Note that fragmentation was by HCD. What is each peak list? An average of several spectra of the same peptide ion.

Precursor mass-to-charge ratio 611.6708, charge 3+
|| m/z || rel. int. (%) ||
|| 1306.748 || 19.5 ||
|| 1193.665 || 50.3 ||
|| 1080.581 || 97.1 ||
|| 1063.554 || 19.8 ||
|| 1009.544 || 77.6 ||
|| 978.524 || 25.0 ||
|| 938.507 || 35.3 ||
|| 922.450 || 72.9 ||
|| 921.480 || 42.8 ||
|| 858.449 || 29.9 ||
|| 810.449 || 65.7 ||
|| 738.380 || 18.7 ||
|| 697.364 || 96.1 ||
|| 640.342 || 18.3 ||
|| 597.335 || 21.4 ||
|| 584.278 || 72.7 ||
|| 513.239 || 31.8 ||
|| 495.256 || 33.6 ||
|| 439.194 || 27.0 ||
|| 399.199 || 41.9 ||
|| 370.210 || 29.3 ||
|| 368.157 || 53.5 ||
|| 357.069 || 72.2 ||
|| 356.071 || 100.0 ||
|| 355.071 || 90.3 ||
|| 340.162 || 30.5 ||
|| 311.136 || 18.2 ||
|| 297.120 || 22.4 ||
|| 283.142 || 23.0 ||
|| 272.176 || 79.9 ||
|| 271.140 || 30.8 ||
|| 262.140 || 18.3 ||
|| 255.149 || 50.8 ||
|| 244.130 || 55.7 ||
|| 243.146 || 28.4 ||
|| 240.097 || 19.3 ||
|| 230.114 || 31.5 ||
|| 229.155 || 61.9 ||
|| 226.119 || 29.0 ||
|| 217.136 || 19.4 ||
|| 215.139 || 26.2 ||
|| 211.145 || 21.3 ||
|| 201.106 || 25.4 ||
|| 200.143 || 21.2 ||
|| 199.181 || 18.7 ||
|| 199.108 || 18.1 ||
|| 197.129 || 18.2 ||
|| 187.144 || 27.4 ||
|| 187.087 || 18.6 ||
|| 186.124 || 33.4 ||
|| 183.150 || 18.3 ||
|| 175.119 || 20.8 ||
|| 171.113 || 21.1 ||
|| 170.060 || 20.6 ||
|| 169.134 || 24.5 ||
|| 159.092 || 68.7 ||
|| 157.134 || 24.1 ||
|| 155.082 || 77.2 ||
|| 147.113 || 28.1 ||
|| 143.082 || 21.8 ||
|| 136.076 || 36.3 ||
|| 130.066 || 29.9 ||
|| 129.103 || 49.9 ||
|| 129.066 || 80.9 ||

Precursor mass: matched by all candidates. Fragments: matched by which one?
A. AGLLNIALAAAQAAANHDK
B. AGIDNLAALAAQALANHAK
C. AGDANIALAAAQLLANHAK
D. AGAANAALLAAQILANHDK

D.

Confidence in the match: 99%
Interpreted peaks: 129.07 b2, 129.10 y1-18, 147.11 y1, 243.15 a4, 244.13 y2-18, 262.14 y2, 271.14 b4, 368.16 b5-17, 370.21 int(NAAL), 399.20 y3, 439.19 b6-17, 513.24 y4, 584.28 y5, 597.34 y11^2, 640.34 b8, 697.36 y6, 810.45 y7, 921.48 y8-17, 938.51 y8, 1009.54 y9, 1063.55 y10-17, 1080.58 y10, 1193.67 y11, 1306.75 y12